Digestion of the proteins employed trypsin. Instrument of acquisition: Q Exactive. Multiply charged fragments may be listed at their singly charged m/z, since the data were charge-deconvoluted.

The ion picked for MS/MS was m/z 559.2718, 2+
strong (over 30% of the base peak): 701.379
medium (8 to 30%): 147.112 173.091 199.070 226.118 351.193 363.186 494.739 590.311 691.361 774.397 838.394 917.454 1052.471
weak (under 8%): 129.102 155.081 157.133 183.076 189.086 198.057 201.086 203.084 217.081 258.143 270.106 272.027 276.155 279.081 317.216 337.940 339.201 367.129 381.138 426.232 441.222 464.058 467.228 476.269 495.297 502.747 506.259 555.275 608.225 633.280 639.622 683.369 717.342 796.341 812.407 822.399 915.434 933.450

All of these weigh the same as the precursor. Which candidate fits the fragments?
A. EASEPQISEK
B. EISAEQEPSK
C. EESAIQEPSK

A, peptide EASEPQISEK.

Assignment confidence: 99%
Assignments: 701.379 y6, 917.454 y8, 351.193 y6^2, 363.186 y3, 199.070 internal SE-18, 226.118 internal PQ, 147.112 y1, 173.091 a2, 476.269 y4, 129.102 y1-18, 555.275 internal PQISE, 183.076 b2-18, 217.081 internal SE, 276.155 y2, 683.369 y6-18, 812.407 y7-18, 258.143 y2-18, 270.106 b3-18, 201.086 b2, 189.086 internal SE-28, 426.232 internal PQIS, 339.201 internal PQI